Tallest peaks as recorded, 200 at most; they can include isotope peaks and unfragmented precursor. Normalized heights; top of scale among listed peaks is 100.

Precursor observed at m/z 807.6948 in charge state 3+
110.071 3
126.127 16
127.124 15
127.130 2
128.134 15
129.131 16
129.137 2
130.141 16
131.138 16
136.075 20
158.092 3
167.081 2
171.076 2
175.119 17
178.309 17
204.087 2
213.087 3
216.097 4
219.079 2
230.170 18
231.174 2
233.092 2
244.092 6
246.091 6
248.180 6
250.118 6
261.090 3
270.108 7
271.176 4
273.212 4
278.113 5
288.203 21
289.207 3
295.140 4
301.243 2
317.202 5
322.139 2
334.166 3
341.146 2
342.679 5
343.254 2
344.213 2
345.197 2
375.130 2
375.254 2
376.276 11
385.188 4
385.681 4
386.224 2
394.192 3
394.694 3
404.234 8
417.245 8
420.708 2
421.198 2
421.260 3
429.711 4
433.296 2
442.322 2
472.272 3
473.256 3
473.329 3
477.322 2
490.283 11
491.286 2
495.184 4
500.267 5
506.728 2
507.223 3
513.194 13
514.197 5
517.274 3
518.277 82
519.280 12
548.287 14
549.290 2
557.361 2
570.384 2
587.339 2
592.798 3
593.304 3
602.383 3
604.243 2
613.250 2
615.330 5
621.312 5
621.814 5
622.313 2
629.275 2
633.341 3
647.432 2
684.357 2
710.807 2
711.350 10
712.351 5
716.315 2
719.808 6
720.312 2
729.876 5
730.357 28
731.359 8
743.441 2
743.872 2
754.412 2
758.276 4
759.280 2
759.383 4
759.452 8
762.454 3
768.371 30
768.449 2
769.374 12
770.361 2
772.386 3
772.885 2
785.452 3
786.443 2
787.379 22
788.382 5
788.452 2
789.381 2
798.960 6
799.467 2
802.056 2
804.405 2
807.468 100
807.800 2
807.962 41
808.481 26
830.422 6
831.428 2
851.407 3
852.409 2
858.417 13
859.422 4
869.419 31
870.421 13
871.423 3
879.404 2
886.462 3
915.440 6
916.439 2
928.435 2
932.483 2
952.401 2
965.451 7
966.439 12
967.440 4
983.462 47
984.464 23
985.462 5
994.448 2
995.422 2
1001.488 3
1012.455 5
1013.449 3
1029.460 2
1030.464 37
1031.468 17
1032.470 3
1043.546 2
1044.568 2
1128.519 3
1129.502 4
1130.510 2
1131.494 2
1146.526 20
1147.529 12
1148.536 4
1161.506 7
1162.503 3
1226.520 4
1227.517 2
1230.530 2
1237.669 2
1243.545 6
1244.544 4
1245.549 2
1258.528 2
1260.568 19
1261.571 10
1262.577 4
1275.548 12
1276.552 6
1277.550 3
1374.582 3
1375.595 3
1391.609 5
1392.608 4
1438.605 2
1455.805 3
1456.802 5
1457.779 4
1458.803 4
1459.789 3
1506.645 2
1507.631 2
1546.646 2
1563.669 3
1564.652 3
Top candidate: (tmt)-SSNPN(deam)GAGDMNYNTGYMELR [99%]
Modified residues: a TMT 6/10/11-plex tag on the N-terminus and deamidation on N5
Formula: C97[13C]4H154N27[15N]O37S2
Precursor error: +2.1 ppm
Backbone bonds with an ion: 19 of 19
Measured neutral mass: 2420.063 Da
Residues whose order the peaks leave open: none
Assignments: reporter at 126.127; reporter at 127.124; reporter at 127.130; reporter at 128.134; reporter at 129.131; reporter at 129.137; reporter at 130.141; reporter at 131.138; imm Y at 136.075; y1-NH3 at 158.092; y1 at 175.119; int(PN(deam)) at 213.087; int(NT) at 216.097; whole tag at 230.170; whole tag 13C at 231.174; int(N(deam)GA) at 244.092; int(MN) at 246.091; int(NY-CO) at 250.118; int(ME) at 261.090; int(PN(deam)G) at 270.108; y2-NH3 at 271.176; int(NY) at 278.113; y2 at 288.203; y2 13C at 289.207; b1 at 317.202; int(TGY) at 322.139; int(PN(deam)GA) at 341.146; int(AGDM) at 375.130; b2-H2O at 386.224; b2 at 404.234; y3 at 417.245; a3 at 490.283; a3 13C at 491.286; b3-H2O at 500.267; int(PN(deam)GAGD) at 513.194; int(PN(deam)GAGD) 13C at 514.197; b3 at 518.277; b3 13C at 519.280; y4 at 548.287; y4 13C at 549.290; a4 at 587.339; b4 at 615.330; y5 at 711.350; y5 13C at 712.351; b5 at 730.357; b5 13C at 731.359; a6 at 759.383; y6 at 768.371; y6 13C at 769.374; b6 at 787.379; b6 13C at 788.382; b6 13C2 at 789.381; a7 at 830.422; a7 13C at 831.428; y7-H2O at 851.407; y7-H2O 13C at 852.409; b7 at 858.417; b7 13C at 859.422; y7 at 869.419; y7 13C at 870.421; y7 13C2 at 871.423; b8 at 915.440; b8 13C at 916.439; y17^2+ at 952.401; y8-H2O at 965.451; y8-NH3 at 966.439; y8-NH3 13C at 967.440; y8 at 983.462; y8 13C at 984.464; y8 13C2 at 985.462; b9-H2O at 1012.455; b9-H2O 13C at 1013.449; b9 at 1030.464; b9 13C at 1031.468; b9 13C2 at 1032.470; y9-H2O at 1128.519; y9-NH3 at 1129.502; y9-NH3 13C at 1130.510; y9 at 1146.526; y9 13C at 1147.529; y9 13C2 at 1148.536; b10 at 1161.506; b10 13C at 1162.503; y10-NH3 at 1243.545; y10-NH3 13C at 1244.544; y10-NH3 13C2 at 1245.549; b11-NH3 at 1258.528; y10 at 1260.568; y10 13C at 1261.571; y10 13C2 at 1262.577; b11 at 1275.548; b11 13C at 1276.552; b11 13C2 at 1277.550; y11-NH3 at 1374.582; y11-NH3 13C at 1375.595; y11 at 1391.609; y11 13C at 1392.608; b12 at 1438.605; y12 at 1506.645; y13 at 1563.669

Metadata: The sample originates from Arabidopsis thaliana. Sample conditions: strain: Col-4; material: seedlings; genotype: wild type; medium: half-strength Murashige and Skoog, 1% sucrose, agar; fraction: 5. Proteolysis: trypsin. How were the spectra acquired? On Orbitrap Fusion Lumos, using HCD.